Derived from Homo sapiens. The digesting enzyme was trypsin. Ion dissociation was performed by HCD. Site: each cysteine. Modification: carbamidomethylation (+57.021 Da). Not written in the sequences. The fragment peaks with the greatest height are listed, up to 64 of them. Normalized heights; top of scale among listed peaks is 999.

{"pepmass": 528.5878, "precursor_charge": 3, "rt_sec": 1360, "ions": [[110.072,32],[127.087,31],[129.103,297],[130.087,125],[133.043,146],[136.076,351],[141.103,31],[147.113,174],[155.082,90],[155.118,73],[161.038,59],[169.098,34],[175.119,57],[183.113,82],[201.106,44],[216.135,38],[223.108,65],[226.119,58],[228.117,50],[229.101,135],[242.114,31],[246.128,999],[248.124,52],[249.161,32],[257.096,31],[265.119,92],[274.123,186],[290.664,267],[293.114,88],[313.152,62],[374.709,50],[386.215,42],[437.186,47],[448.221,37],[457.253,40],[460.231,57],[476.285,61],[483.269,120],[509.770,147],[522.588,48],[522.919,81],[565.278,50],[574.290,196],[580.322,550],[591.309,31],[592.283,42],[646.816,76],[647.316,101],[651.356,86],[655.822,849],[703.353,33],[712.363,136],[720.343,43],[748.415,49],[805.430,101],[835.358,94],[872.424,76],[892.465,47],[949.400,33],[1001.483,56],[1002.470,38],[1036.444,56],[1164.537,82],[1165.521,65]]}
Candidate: CLYEVGRDDNSKK (99%)
Theoretical neutral mass: 1582.7410 Da | Matched intensity: 59% | Bonds covered: 8 of 12 | Source protein: ATPase family AAA domain-containing protein 5 (ATAD5, Q96QE3) | Species: Homo sapiens | Measured neutral mass: 1582.742 Da | Order taken from the database: G6-D8, N10-K12
Labelled peaks: 147.113 y1 | 476.285 y4 | 591.309 y5 | 460.231 y8^2 | 509.770 y9^2 | 574.290 y10^2 | 655.822 y11^2 | 712.363 y12^2 | 274.123 b2 | 437.186 b3 | 129.103 y1-H2O | 130.087 y1-NH3 | 646.816 y11-H2O^2 | 703.353 y12-H2O^2 | 133.043 a1 | 246.128 a2 | 522.588 precursor-H2O^3 | 216.135 internal SK | 265.119 internal YE-CO | 293.114 internal YE | 136.076 immonium Y | 522.919 precursor-H2O^3+i | 647.316 y11-H2O^2+i